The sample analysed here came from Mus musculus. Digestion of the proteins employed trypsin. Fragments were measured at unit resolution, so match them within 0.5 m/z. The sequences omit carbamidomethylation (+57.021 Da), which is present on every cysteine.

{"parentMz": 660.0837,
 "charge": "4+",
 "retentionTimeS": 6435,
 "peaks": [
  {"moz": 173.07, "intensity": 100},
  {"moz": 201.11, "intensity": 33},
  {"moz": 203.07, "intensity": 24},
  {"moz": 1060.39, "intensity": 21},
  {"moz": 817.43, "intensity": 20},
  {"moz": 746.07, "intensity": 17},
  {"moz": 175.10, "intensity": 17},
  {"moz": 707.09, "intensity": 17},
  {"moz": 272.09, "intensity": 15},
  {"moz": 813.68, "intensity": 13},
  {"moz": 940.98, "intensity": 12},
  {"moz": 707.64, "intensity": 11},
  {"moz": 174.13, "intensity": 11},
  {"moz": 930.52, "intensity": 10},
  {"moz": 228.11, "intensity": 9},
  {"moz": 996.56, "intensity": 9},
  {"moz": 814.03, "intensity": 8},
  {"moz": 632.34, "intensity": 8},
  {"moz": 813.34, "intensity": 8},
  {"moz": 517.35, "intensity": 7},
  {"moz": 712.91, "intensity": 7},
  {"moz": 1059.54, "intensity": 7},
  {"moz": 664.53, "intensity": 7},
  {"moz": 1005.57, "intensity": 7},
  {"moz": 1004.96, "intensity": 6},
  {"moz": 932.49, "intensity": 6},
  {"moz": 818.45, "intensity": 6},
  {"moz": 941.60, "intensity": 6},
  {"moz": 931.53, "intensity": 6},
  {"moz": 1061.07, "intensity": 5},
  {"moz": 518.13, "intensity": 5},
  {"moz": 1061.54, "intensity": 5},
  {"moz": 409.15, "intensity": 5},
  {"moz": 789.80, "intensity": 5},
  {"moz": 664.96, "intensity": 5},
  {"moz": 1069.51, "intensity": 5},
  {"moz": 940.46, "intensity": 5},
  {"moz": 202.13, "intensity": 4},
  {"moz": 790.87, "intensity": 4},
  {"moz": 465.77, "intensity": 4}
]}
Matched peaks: 173.07 -> a2; 175.10 -> y1; 201.11 -> b2; 272.09 -> b3; 409.15 -> y7++; 465.77 -> y8++; 517.35 -> y4; 632.34 -> y5; 707.64 -> b18+++; 746.07 -> y18+++; 817.43 -> y7; 818.45 -> y7 isotope; 930.52 -> y8; 940.46 -> y15++; 1004.96 -> y16++; 1059.54 -> y9; 1061.07 -> b18++
What it could be:
#1 SLAMVQQECKQFQELGKDTLQR	99%
Bonds covered: 11 of 21 | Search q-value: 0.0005 | Protein match: Afamin (Afm, O89020) | Protein positions: 408-429 | Species: Mus musculus | Precursor neutral mass: 2636.306 Da